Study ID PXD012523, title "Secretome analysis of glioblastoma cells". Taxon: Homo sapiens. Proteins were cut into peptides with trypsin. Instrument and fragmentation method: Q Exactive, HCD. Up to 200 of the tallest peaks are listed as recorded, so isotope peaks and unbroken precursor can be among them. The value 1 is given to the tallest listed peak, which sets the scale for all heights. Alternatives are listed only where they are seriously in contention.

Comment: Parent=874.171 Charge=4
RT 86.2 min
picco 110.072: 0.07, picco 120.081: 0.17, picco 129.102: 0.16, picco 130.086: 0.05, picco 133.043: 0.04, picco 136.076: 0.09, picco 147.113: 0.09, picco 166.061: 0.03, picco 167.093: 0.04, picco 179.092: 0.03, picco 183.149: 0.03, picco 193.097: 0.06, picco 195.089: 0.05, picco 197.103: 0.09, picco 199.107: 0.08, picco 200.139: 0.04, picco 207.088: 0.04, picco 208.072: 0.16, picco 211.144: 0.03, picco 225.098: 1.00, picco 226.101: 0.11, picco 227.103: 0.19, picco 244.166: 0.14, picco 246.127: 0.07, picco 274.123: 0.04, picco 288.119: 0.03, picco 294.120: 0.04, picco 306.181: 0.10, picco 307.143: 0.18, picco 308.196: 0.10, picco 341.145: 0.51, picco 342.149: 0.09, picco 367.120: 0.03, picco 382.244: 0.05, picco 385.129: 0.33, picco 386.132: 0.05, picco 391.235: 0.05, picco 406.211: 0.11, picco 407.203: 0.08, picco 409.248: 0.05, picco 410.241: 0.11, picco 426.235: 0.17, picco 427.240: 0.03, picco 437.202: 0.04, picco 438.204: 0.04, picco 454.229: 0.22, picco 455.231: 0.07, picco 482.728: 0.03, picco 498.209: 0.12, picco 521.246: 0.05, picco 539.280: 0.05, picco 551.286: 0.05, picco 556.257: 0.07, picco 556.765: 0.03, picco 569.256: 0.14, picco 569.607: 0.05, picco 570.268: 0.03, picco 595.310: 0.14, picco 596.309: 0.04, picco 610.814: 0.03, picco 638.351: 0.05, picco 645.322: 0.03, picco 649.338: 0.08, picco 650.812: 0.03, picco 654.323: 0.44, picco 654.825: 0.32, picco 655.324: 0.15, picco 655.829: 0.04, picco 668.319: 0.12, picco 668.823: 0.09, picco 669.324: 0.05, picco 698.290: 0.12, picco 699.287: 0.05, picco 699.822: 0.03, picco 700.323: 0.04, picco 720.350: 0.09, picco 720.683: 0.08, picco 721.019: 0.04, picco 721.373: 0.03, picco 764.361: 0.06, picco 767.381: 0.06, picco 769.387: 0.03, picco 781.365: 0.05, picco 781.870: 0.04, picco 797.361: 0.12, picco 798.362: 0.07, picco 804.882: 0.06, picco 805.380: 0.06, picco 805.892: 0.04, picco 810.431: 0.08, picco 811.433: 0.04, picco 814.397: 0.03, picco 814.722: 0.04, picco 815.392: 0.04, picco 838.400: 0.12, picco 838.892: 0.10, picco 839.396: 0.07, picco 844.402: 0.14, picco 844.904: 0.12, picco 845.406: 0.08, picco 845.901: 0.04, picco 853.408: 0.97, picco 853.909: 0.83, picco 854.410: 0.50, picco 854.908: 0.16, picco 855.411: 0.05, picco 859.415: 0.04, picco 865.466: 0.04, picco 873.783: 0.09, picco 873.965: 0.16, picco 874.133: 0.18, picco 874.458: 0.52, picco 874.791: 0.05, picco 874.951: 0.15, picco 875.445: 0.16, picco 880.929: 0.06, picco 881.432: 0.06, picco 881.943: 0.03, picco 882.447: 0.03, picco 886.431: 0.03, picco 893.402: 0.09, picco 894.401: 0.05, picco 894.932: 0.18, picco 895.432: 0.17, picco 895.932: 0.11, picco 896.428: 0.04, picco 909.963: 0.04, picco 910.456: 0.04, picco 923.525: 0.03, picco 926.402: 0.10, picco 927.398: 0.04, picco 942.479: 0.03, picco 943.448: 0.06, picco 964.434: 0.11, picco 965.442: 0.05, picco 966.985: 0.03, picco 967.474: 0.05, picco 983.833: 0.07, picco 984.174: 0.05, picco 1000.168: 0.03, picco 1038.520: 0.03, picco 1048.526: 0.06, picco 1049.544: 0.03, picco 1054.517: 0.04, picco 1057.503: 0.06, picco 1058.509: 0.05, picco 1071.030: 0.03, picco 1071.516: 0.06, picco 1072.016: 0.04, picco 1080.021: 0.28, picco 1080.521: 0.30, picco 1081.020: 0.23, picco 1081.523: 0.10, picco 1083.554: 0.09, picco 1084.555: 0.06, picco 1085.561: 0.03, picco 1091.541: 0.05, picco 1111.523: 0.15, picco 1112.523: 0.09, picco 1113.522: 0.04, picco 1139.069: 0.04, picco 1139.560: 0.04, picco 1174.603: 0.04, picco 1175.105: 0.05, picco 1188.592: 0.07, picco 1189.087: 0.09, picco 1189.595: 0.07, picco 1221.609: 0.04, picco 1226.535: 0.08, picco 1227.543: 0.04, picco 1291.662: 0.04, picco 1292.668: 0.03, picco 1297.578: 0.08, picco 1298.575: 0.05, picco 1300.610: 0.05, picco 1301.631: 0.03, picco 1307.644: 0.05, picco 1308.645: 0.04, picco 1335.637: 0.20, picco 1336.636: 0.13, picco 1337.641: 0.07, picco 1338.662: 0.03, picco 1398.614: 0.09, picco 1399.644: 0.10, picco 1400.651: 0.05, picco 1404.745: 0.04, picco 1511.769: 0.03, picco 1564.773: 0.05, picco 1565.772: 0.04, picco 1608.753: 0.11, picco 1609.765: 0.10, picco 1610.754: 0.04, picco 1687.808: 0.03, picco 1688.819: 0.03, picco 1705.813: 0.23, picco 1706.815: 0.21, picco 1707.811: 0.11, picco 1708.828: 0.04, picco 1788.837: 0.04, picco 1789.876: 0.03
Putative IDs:
- SHC[Carbamidomethyl]IAEVEKD[Dehydrated]AIPENLPPLTADFAEDKDVC[Carbamidomethyl]K	high
Chemical formula: C151H237N39O52S2; Calculated monoisotopic mass: 3492.6541 Da; Matched intensity: 67%; Backbone bonds with an ion: 24 of 30; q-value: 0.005; Source protein: Albumin (ALB, P02769); Observed mass: 3492.655 Da; Residues the ladder does not order: S1-H2, K9-I12, P13-E14, P18-L19
Assignments:
110.07 → immonium H
120.08 → immonium F
129.10 → y1-H2O
130.09 → y1-NH3
133.04 → immonium C(cam)
147.11 → y1
183.15 → internal IP-CO
197.10 → a2
199.11 → internal PE-CO
207.09 → b2-H2O
211.14 → internal IP
225.10 → b2
226.10 → b2 iso1
227.10 → internal PE
246.13 → internal C[Carbamidomethyl]I-CO
274.12 → internal C[Carbamidomethyl]I
288.12 → internal TAD
307.14 → y2
308.20 → internal LPP
341.15 → internal PEN
342.15 → internal PEN iso1
367.12 → b3-H2O
385.13 → b3
386.13 → b3 iso1
406.21 → y3
410.24 → internal KD[Dehydrated]AI
454.23 → internal VEKD[Dehydrated]
455.23 → internal VEKD[Dehydrated] iso1
482.73 → y8++
498.21 → b4
521.25 → y4
551.29 → internal PENLP
556.26 → y9++
569.26 → b5
595.31 → internal PPLTAD
596.31 → internal PPLTAD iso1
645.32 → internal PLTADF
649.34 → y5
668.32 → b12++
668.82 → b12++ iso1
669.32 → b12++ iso2
698.29 → b6
699.82 → y12++
700.32 → y12++ iso1
720.35 → y19+++
720.68 → y19+++ iso1
721.02 → y19+++ iso2
764.36 → y6
781.37 → b14++
781.87 → b14++ iso1
797.36 → b7
798.36 → b7 iso1
804.88 → y14++
805.38 → y14++ iso1
838.40 → b15++
844.40 → y15-H2O++
844.90 → y15-H2O++ iso1
845.41 → y15-H2O++ iso2
845.90 → y15-H2O++ iso3
853.41 → y15++
853.91 → y15++ iso1
854.41 → y15++ iso2
854.91 → y15++ iso3
886.43 → b16-NH3++
893.40 → y7
894.40 → y7 iso1
894.93 → b16++
895.43 → b16++ iso1
895.93 → b16++ iso2
896.43 → b16++ iso3
909.96 → y16++
910.46 → y16++ iso1
926.40 → b8
927.40 → b8 iso1
943.45 → b17++
964.43 → y8
965.44 → y8 iso1
966.99 → y17++
1048.53 → b19++
1071.52 → y19-NH3++
1072.02 → y19-NH3++ iso1
1080.02 → y19++
1080.52 → y19++ iso1
1081.02 → y19++ iso2
1081.52 → y19++ iso3
1111.52 → y9
1112.52 → y9 iso1
1113.52 → y9 iso2
1226.54 → y10
1227.54 → y10 iso1
1297.58 → y11
1298.58 → y11 iso1
1307.64 → a12
1308.65 → a12 iso1
1335.64 → b12
1336.64 → b12 iso1
1337.64 → b12 iso2
1398.61 → y12
1608.75 → y14
1609.77 → y14 iso1
1687.81 → y15-H2O
1688.82 → y15-H2O iso1
1705.81 → y15
1706.82 → y15 iso1
1707.81 → y15 iso2
1708.83 → y15 iso3
1788.84 → b16